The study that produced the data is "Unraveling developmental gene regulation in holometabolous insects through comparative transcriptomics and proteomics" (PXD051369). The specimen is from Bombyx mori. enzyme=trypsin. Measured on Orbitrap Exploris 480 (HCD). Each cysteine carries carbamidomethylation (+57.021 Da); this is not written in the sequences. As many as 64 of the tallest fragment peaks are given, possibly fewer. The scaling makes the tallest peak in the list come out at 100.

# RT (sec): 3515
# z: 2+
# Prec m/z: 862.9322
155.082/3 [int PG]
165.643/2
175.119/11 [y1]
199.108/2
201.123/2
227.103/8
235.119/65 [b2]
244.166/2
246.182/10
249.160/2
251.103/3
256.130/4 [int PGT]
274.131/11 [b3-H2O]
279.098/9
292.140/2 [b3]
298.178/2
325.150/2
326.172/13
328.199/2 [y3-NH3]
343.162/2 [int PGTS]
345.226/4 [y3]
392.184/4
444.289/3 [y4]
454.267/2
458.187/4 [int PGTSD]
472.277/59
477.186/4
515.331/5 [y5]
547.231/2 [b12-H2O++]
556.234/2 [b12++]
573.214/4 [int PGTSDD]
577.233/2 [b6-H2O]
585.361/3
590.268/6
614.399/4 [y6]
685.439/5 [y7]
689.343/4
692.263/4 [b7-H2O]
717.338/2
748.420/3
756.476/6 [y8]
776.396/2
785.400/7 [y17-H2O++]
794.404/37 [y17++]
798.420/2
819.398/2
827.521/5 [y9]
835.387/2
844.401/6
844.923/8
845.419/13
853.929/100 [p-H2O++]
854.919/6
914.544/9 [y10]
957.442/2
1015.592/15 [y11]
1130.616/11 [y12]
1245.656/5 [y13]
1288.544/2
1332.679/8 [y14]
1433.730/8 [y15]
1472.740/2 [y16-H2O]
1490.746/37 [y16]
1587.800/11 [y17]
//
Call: HPGTSDDTSAAAVAVGLR
Confidence: 99%
Modified residues: none
Elemental formula: C71H117N23O27
Calculated mass: 1723.8489 Da
Intensity explained: 68%
Protein match: Trifunctional enzyme subunit alpha, mitochondrial (692820, Q2F686)
Protein's organism: Bombyx mori